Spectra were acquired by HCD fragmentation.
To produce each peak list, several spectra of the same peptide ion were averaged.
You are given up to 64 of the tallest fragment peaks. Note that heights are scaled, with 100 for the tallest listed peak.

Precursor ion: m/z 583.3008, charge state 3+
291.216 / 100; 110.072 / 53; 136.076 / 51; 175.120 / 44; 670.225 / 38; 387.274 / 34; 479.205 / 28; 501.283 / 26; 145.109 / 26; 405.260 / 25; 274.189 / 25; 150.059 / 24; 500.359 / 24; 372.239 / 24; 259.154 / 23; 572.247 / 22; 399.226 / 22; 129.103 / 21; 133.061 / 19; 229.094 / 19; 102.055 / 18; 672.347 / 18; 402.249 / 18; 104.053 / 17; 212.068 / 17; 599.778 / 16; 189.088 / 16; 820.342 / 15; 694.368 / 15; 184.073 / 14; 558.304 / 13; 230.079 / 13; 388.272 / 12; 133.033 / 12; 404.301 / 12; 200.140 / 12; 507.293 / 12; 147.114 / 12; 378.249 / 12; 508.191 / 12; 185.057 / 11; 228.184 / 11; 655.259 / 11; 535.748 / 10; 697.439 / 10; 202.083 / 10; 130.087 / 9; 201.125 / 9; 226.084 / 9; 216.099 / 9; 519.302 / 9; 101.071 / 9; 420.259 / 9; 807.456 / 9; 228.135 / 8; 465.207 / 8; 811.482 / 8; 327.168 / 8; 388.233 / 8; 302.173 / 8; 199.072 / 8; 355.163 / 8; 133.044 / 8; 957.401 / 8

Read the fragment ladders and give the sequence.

Precursor m/z = 583.3008, charge = 3+, neutral mass = 1746.881 Da.

In the y series, reading runs from the C-terminus and begins at water plus a proton (19.018):
y1 175.120: +156.102 = R
y2 274.189: +99.069 = V
y3 387.274: +113.085 = L/I
y4 500.359: +113.085 = L/I
Last y ion to whole peptide (MH+): 1247.53 = an open gap

b ladder as read from the N-terminus, with a proton (1.007) as the base:
b1 259.154: +258.147 = N with the terminal +144.10
b2 372.239: +113.085 = L/I
b3 501.283: +129.044 = E
b4 558.304: +57.021 = G
b5 672.347: +114.043 = N

Between the cleavages of b 672.347 and y 500.359, by the precursor mass: 576.19 = an open gap

Putting the steps together: [iTRAQ4plex]-NLEGN[576.19 Da]LLVR. This is not a full sequence. Any L could be I.

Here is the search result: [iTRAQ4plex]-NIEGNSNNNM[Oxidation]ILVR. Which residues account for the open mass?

576.19 Da is SNNNM[Oxidation], whose residues add up to 576.196.
Its calculated mass is 1746.880 Da, and the precursor gives 1746.881.

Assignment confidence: 99%
Marked peaks:
m/z 102.055: E immonium
m/z 104.053: M immonium
m/z 145.109: intact tag
m/z 175.120: y1
m/z 259.154: b1
m/z 274.189: y2
m/z 372.239: b2
m/z 387.274: y3
m/z 388.272: y3 isotope
m/z 500.359: y4
m/z 501.283: b3
m/z 558.304: b4
m/z 672.347: b5
m/z 697.439: y6-CH4SO
m/z 811.482: y7-CH4SO